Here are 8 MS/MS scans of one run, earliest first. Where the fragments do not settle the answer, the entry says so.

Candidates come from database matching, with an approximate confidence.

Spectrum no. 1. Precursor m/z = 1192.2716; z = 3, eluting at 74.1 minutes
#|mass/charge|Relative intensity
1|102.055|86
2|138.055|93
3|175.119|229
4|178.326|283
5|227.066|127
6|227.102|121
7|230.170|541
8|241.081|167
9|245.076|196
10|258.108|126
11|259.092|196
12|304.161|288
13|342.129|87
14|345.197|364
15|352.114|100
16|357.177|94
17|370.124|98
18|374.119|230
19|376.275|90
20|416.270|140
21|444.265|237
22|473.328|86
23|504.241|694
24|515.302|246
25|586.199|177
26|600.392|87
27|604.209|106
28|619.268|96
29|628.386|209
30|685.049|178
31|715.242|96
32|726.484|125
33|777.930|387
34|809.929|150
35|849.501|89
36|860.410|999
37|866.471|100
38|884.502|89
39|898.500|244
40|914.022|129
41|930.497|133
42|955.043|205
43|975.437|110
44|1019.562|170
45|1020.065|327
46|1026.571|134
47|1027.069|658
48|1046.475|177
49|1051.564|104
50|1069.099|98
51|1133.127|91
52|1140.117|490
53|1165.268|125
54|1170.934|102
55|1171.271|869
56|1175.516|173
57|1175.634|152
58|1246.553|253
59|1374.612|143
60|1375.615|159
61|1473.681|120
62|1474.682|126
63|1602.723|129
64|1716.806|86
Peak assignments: 175.119 [y(1) +R] | 304.161 [y(2) +E] | 504.241 [y(4) +AE] | 619.268 [y(5) +D] | 860.410 [y(8) +GLA] | 975.437 [y(9) +D] | 1046.475 [y(10) +A] | 1175.516 [y(11) +E] | 1246.553 [y(12) +A] | 1374.612 [y(13) +Q] | 1473.681 [y(14) +V] | 1602.723 [y(15) +Q[Deamidated]] | 1051.564 [b(14)^2] | 258.108 [int ADA] | 357.177 [int DLQ] | 102.055 [Imm-E] | 230.170 [whole tag] | 1375.615 [y(13) isotope] | 1474.682 [y(14) isotope]
Rank 1: [TMT6plex]-MVALMQEK[TMT6plex]NDLQLQ[Deamidated]VQAEADGLADAEER
Certainty: probable, 95%
Precursor mass error: -3.7 ppm
Share of listed intensity explained: 35%
Cleavages seen: 12 of 27
Order not fixed by the main ion series: M1-L13, G21-A23, A25-E26

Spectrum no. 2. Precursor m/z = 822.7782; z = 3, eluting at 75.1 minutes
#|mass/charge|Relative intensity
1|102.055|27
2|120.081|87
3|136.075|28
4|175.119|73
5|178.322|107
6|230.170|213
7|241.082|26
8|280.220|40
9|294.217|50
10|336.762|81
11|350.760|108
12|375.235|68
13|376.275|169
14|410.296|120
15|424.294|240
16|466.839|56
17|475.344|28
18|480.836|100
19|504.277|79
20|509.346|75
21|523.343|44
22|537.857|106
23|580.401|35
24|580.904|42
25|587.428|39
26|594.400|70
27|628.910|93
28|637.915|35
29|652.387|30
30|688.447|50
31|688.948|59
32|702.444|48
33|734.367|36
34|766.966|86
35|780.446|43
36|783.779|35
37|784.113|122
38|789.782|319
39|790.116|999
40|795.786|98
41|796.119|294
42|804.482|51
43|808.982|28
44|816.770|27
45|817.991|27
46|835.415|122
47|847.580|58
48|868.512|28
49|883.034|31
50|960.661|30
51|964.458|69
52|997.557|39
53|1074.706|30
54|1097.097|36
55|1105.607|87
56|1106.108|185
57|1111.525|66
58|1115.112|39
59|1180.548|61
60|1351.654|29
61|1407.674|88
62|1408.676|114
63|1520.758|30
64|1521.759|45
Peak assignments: 175.119 [y(1) +R] | 375.235 [y(3) +SL] | 504.277 [y(4) +E] | 734.367 [y(6) +TE] | 835.415 [y(7) +T] | 964.458 [y(8) +E] | 1111.525 [y(9) +F] | 587.428 [b(1) +[TMT6plex]-K[TMT6plex]] | 294.217 [b(1)^2] | 350.760 [b(2)^2 +L] | 847.580 [b(3) +F] | 424.294 [b(3)^2] | 960.661 [b(4) +I] | 480.836 [b(4)^2] | 509.346 [b(5)^2 +G] | 1074.706 [b(6) +G] | 537.857 [b(6)^2] | 594.400 [b(7)^2 +L] | 1180.548 [y(10)-H3PO4] | 1407.674 [y(13)-H3PO4] | 1520.758 [y(14)-H3PO4] | 628.910 [b(8)-H3PO4^2] | 702.444 [b(9)-H3PO4^2] | 766.966 [b(10)-H3PO4^2] | 789.782 [prec-H3PO4^3] | 816.770 [prec-NH3^3] | 102.055 [Imm-E] | 120.081 [Imm-F] | 230.170 [whole tag] | 790.116 [prec-H3PO4^3 isotope] | 1408.676 [y(13)-H3PO4 isotope] | 1521.759 [y(14)-H3PO4 isotope]
Rank 1: [TMT6plex]-K[TMT6plex]LFIGGLS[Phospho]FETTEESLR as its M+1 isotope
Certainty: confident, 99%
Share of listed intensity explained: 63%
Cleavages seen: 14 of 16
Order not fixed by the main ion series: T12-E13, S15-L16

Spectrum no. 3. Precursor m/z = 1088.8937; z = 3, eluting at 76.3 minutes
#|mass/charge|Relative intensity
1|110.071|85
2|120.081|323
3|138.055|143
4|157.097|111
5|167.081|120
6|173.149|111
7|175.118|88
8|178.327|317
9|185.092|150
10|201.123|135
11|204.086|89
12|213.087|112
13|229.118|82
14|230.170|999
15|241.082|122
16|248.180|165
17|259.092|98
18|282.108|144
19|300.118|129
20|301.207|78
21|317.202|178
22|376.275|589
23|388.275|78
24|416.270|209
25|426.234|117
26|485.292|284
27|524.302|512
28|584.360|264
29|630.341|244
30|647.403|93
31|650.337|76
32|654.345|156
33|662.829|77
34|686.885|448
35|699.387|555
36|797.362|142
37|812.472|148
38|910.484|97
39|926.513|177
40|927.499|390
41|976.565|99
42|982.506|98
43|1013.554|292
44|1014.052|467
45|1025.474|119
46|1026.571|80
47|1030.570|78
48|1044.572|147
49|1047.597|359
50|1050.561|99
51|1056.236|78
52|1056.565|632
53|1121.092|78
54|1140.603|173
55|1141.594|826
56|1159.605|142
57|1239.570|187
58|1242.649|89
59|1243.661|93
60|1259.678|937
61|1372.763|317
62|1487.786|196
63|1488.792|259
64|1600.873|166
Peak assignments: 376.275 [y(1) +K[TMT6plex]] | 647.403 [y(3) +RD] | 976.565 [y(6) +LSE] | 1047.597 [y(7) +A] | 524.302 [y(7)^2] | 1259.678 [y(9) +PD] | 630.341 [y(9)^2] | 1372.763 [y(10) +I] | 686.885 [y(10)^2] | 1487.786 [y(11) +D] | 1600.873 [y(12) +I] | 1013.554 [y(16)^2] | 317.202 [b(1) +[TMT6plex]-S] | 416.270 [b(2) +V] | 797.362 [b(5) +S[Phospho]VD] | 1025.474 [b(7) +LN[Deamidated]] | 1239.570 [b(9) +VD] | 1030.570 [y(7)-NH3] | 1242.649 [y(9)-NH3] | 485.292 [b(3)-H3PO4] | 584.360 [b(4)-H3PO4] | 699.387 [b(5)-H3PO4] | 812.472 [b(6)-H3PO4] | 927.499 [b(7)-H3PO4] | 1026.571 [b(8)-H3PO4] | 1141.594 [b(9)-H3PO4] | 388.275 [a(2)] | 1056.236 [prec-H3PO4^3] | 157.097 [int PS-CO] | 167.081 [int PS-H2O] | 185.092 [int PS] | 201.123 [int SL] | 213.087 [int DP] | 229.118 [int DL] | 282.108 [int DPS-H2O] | 300.118 [int DPS] | 426.234 [int PSLQ] | 654.345 [int PSLQID] | 230.170 [whole tag] | 1014.052 [y(16)^2 isotope] | 1243.661 [y(9)-NH3 isotope] | 1488.792 [y(11) isotope]
Rank 1: [TMT6plex]-SVS[Phospho]VDLN[Deamidated]VDPSLQIDIPDALSERDK[TMT6plex]
Certainty: probable, 90%
Precursor mass error: +0.4 ppm
Share of listed intensity explained: 76%
Cleavages seen: 13 of 24
Order not fixed by the main ion series: S3-D5, L6-N7, V8-D9, P10-Q13, P17-D18, L20-E22, R23-D24

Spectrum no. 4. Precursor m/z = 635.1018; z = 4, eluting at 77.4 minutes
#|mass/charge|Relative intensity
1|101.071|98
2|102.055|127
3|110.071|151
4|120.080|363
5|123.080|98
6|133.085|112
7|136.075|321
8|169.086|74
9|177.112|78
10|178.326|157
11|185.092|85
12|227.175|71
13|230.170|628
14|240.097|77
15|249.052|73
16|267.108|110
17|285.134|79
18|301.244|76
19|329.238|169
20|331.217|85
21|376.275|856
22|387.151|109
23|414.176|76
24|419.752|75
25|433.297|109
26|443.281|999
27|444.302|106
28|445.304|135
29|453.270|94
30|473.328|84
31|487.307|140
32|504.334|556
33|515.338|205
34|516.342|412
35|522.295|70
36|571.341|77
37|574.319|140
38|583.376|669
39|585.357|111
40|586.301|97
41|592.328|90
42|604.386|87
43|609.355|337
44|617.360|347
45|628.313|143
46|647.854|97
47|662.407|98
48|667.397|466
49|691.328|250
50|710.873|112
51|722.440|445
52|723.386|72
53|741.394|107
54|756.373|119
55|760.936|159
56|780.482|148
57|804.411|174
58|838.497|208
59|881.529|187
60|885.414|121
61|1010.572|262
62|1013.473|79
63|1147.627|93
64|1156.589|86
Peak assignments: 376.275 [y(1) +K[TMT6plex]] | 504.334 [y(2) +Q] | 667.397 [y(3) +Y] | 780.482 [y(4) +L] | 881.529 [y(5) +T] | 1010.572 [y(6) +E] | 1147.627 [y(7) +H] | 574.319 [y(7)^2] | 647.854 [y(8)^2 +F] | 760.936 [y(10)^2 +IL] | 329.238 [b(1) +[TMT6plex]-V] | 443.281 [b(2) +N] | 691.328 [b(4) +PC[Trioxidation]] | 804.411 [b(5) +I] | 487.307 [y(2)-NH3] | 301.244 [a(1)] | 227.175 [int IL] | 249.052 [int PC[Trioxidation]] | 267.108 [int HE] | 285.134 [int FH] | 414.176 [int FHE] | 101.071 [Imm-Q] | 102.055 [Imm-E] | 110.071 [Imm-H] | 120.080 [Imm-F] | 136.075 [Imm-Y] | 230.170 [whole tag]
Rank 1: [TMT6plex]-VNPC[Trioxidation]IGGVILFHETLYQK[TMT6plex]
Certainty: probable, 90%
Precursor mass error: +0.6 ppm
Share of listed intensity explained: 55%
Cleavages seen: 13 of 17
Order not fixed by the main ion series: P3-C4, G6-V8

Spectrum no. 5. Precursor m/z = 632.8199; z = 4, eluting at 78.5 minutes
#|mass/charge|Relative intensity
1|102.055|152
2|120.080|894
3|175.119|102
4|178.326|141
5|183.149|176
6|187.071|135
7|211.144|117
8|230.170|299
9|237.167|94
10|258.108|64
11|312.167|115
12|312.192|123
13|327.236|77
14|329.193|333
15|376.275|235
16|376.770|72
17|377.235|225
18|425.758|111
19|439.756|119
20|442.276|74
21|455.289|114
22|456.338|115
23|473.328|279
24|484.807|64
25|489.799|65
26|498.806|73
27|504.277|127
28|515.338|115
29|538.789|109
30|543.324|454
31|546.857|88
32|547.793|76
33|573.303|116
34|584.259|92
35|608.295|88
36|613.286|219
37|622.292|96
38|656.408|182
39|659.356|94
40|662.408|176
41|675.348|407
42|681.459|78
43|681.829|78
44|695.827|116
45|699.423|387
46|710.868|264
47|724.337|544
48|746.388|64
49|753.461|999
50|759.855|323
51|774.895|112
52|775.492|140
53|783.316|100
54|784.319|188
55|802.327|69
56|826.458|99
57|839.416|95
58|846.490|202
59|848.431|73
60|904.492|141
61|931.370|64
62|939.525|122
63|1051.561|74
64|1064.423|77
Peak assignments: 175.119 [y(1) +R] | 329.193 [y(3) +PG] | 442.276 [y(4) +I] | 543.324 [y(5) +T] | 656.408 [y(6) +L] | 753.461 [y(7) +P] | 377.235 [y(7)^2] | 939.525 [y(9) +GQ[Deamidated]] | 439.756 [b(5)^2] | 504.277 [b(6)^2 +E] | 547.793 [b(7)^2 +S] | 622.292 [b(8)^2 +C[Methylthio]] | 695.827 [b(9)^2 +F] | 724.337 [b(10)^2 +G] | 759.855 [b(11)^2 +A] | 312.167 [y(3)-NH3] | 681.459 [b(4)-H3PO4] | 455.289 [b(6)-H3PO4^2] | 498.806 [b(7)-H3PO4^2] | 538.789 [b(7)-H2O^2] | 573.303 [b(8)-H3PO4^2] | 613.286 [b(8)-H2O^2] | 675.348 [b(10)-H3PO4^2] | 710.868 [b(11)-H3PO4^2] | 746.388 [b(12)-H3PO4^2] | 774.895 [b(13)-H3PO4^2] | 839.416 [b(14)-H3PO4^2] | 183.149 [int PL-CO] | 187.071 [int GQ[Deamidated]] | 211.144 [int PL] | 258.108 [int AGQ[Deamidated]] | 312.192 [int PLT] | 102.055 [Imm-E] | 120.080 [Imm-F] | 230.170 [whole tag]
Rank 1: [TMT6plex]-RIS[Phospho]IVESC[Methylthio]FGAAGQ[Deamidated]PLTIPGR
Certainty: probable, 90%
Precursor mass error: -1.0 ppm
Share of listed intensity explained: 68%
Cleavages seen: 14 of 20
Order not fixed by the main ion series: R1-V5, G13-Q14, P19-G20

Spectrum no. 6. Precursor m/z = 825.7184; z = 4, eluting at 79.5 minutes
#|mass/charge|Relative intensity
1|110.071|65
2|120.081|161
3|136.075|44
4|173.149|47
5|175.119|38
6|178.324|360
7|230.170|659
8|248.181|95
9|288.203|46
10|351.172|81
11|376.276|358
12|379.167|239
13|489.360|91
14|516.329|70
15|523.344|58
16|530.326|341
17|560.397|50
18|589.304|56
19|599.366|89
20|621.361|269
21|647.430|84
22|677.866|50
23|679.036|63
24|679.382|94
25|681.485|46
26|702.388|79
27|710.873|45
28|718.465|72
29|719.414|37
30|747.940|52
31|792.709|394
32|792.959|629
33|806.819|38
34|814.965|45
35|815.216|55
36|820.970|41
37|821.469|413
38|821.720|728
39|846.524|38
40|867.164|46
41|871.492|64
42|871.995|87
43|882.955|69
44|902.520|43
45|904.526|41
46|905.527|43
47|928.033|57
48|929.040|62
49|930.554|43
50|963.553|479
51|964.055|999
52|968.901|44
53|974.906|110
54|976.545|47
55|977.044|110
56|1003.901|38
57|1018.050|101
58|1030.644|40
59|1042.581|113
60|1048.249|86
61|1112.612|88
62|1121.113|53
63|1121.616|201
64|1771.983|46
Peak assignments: 376.276 [y(1) +K[TMT6plex]] | 489.360 [y(2) +L] | 560.397 [y(3) +A] | 647.430 [y(4) +S] | 718.465 [y(5) +A] | 846.524 [y(6) +Q] | 1030.644 [y(8) +AL] | 820.970 [y(13)^2] | 871.492 [y(14)^2 +T] | 928.033 [y(15)^2 +L] | 963.553 [y(16)^2 +A] | 1121.113 [y(18)^2 +PW[Dioxidation]] | 904.526 [y(20)^3 +LK[TMT6plex]] | 379.167 [b(1) +[TMT6plex]-C[Methylthio]] | 589.304 [b(3) +PL] | 702.388 [b(4) +L] | 530.326 [b(5)^2 +K[TMT6plex]] | 351.172 [a(1)] | 821.469 [prec-NH3^4] | 681.485 [int PLLK[TMT6plex]] | 120.081 [Imm-F] | 136.075 [Imm-Y] | 230.170 [whole tag] | 821.720 [prec-NH3^4 isotope] | 871.995 [y(14)^2 isotope] | 964.055 [y(16)^2 isotope]
Rank 1: [TMT6plex]-C[Methylthio]PLLK[TMT6plex]PW[Dioxidation]ALTFSYGRALQASALK[TMT6plex]
Certainty: probable, 85%
Not ruled out: other - unlikely, 15%
Precursor mass error: -3.0 ppm
Share of listed intensity explained: 58%
Cleavages seen: 15 of 22
Order not fixed by the main ion series: P2-L3, P6-W7, F11-R15, A16-L17

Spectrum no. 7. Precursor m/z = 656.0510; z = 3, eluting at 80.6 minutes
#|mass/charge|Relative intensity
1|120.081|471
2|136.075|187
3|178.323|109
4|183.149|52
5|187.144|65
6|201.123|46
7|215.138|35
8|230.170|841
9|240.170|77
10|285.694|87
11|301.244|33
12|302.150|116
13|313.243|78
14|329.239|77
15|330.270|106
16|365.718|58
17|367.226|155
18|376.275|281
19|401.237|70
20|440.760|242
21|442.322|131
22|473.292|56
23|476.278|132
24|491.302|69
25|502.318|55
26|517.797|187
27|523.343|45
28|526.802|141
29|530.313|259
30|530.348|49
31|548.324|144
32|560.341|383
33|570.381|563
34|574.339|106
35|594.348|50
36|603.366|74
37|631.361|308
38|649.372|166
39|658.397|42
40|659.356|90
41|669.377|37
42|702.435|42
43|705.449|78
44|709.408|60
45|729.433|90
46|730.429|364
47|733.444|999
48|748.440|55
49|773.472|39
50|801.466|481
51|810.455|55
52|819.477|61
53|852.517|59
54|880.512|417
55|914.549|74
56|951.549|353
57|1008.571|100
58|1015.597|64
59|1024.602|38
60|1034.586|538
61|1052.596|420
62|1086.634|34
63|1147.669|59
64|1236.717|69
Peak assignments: none
Rank 1: not identified

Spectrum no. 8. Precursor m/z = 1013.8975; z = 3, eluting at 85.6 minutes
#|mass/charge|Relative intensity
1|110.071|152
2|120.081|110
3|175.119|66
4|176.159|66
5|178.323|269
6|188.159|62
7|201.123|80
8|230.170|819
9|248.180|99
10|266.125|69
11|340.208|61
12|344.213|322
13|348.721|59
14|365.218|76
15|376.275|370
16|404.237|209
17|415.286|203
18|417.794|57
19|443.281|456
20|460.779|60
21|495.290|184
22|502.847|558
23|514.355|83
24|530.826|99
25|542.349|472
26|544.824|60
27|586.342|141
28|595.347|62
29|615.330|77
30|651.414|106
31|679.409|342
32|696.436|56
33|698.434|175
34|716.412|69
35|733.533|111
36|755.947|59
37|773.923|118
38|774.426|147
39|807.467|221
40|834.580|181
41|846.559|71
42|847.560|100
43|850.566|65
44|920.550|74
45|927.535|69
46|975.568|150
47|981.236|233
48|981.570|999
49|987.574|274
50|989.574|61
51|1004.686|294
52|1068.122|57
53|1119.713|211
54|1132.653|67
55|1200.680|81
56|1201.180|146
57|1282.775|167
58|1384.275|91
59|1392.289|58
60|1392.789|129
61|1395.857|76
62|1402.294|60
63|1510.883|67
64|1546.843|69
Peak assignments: 376.275 [y(1) +K[TMT6plex]] | 733.533 [y(2) +K[TMT6plex]] | 834.580 [y(3) +T] | 417.794 [y(3)^2] | 1004.686 [y(5) +GI] | 502.847 [y(5)^2] | 1119.713 [y(6) +N[Deamidated]] | 1282.775 [y(7) +Y] | 1395.857 [y(8) +L] | 698.434 [y(8)^2] | 1510.883 [y(9) +D] | 755.947 [y(9)^2] | 344.213 [b(1) +[TMT6plex]-N] | 443.281 [b(2) +V] | 542.349 [b(3) +V] | 679.409 [b(4) +H] | 340.208 [b(4)^2] | 807.467 [b(5) +Q] | 404.237 [b(5)^2] | 920.550 [b(6) +L] | 460.779 [b(6)^2] | 1068.122 [y(15)-H3PO4^2] | 1200.680 [y(17)-H3PO4^2] | 989.574 [b(7)-H2O] | 495.290 [b(7)-H2O^2] | 544.824 [b(8)-H2O^2] | 595.347 [b(9)-H3PO4^2] | 716.412 [b(11)-H3PO4^2] | 1546.843 [b(12)-H3PO4] | 773.923 [b(12)-H3PO4^2] | 415.286 [a(2)] | 514.355 [a(3)] | 651.414 [a(4)] | 981.236 [prec-H3PO4^3] | 201.123 [int LS] | 266.125 [int HQ] | 110.071 [Imm-H] | 230.170 [whole tag] | 774.426 [b(12)-H3PO4^2 isotope] | 1201.180 [y(17)-H3PO4^2 isotope]
Rank 1: [TMT6plex]-NVVHQLSVT[Phospho]LEDLYN[Deamidated]GITK[TMT6plex]K[TMT6plex]
Certainty: probable, 90%
Precursor mass error: +1.5 ppm
Share of listed intensity explained: 69%
Cleavages seen: 14 of 19
Order not fixed by the main ion series: S7-E11, G16-I17

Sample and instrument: Derived from Mus musculus. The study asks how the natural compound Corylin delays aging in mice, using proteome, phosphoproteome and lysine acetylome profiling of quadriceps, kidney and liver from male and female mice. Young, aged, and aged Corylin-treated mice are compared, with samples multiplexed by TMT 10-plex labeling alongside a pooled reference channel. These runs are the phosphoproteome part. Recorded for this sample: strain: C57BL/6J; material: quadriceps muscle; extract: TiO2 phosphopeptide enrichment (acetyl-lysine flow-through); sex: female; mixed groups: young, aged, aged + Corylin, pooled reference. The protease here was trypsin. MS/MS acquired on Orbitrap Fusion Lumos.